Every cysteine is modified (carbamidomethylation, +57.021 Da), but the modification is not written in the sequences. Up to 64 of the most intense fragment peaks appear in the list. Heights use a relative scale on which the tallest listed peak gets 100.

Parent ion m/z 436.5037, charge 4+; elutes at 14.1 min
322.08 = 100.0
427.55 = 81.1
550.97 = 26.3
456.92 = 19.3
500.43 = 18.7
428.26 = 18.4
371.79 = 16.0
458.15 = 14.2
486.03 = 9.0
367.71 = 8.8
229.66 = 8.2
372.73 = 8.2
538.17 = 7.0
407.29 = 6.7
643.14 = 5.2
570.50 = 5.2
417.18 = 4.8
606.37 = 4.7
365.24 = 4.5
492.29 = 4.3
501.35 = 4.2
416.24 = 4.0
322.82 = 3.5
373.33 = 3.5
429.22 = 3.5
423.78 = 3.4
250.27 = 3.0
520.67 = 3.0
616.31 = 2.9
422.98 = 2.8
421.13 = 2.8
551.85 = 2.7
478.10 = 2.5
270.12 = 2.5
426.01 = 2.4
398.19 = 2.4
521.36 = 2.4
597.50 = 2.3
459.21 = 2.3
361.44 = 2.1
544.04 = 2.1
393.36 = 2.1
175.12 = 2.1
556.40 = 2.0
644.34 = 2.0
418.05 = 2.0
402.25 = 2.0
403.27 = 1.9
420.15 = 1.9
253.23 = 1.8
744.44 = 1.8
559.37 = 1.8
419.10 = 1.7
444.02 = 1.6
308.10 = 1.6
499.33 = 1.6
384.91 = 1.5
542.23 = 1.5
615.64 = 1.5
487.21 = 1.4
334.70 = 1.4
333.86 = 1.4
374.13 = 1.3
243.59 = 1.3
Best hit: IRFPETSGIGVKPVSR
Confidence in the match: 0.99
Close rivals: n/a
Formula: C78H131N23O22
Calculated mass: 1741.9839 Da
Precursor error: +1.0 ppm
Share of listed intensity explained: 50%
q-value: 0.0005
Precursor neutral mass: 1741.986 Da
Order not fixed by the main ion series: I1-R2, P4-E5, G10-K12, P13-S15
Fragment assignments: y(1) at 175.12, y(4)^2+ at 229.66, y(7)^2+ at 371.79, y(8)^2+ at 428.26, y(9)^2+ at 456.92, y(10)^2+ at 500.43, y(11)^2+ at 550.97, y(11)^3+ at 367.71, b(2) at 270.12, b(3) at 417.18, b(5)^2+ at 322.08, y(14)-18^3+ or a(4) at 486.03

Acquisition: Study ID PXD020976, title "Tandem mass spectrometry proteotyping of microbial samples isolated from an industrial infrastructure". Digestion was done with trypsin. These spectra were measured on LTQ Orbitrap. Fragment tolerance: 0.5 m/z.